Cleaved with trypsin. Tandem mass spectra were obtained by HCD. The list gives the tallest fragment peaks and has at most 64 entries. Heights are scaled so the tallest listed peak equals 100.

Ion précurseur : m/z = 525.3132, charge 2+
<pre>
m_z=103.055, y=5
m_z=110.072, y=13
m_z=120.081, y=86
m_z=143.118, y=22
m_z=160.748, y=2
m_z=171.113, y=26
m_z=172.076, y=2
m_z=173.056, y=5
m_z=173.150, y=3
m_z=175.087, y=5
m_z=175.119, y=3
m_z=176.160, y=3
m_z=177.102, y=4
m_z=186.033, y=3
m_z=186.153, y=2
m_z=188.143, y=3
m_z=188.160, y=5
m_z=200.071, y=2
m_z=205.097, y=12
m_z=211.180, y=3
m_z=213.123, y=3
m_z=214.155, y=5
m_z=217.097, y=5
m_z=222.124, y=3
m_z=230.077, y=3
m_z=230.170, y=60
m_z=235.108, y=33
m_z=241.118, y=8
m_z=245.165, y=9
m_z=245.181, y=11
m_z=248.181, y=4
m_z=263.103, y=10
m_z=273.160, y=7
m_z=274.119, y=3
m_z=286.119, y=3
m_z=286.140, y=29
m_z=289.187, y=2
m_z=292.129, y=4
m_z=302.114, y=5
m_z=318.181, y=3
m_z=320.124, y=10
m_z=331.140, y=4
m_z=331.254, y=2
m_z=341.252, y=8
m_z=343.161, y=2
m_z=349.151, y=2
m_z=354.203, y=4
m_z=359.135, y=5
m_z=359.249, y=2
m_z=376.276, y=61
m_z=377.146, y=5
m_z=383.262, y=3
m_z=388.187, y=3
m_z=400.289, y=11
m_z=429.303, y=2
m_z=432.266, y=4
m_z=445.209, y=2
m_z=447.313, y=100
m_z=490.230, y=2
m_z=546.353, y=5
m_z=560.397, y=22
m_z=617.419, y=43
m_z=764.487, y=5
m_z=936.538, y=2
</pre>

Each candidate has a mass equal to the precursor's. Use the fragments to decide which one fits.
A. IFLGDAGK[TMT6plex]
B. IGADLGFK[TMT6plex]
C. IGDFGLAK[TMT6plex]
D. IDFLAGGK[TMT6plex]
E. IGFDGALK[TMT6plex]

C fits best. Compare the matched b and y ions: 2 for A, 3 for B, 9 for C, 2 for D and 7 for E.

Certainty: near certain
Fragment assignments: 120.081 Imm-F, 143.118 a2, 171.113 b2, 173.056 int. GD, 177.102 int. FG-28, 205.097 int. FG, 230.170 tag ion, 235.108 int. DF-28, 263.103 int. DF, 286.140 b3, 318.181 int. FGL, 320.124 int. GDF, 359.249 y1-17, 376.276 y1, 377.146 int. GDFG, 429.303 y2-18, 447.313 y2, 490.230 b5, 560.397 y3, 617.419 y4, 764.487 y5, 936.538 y7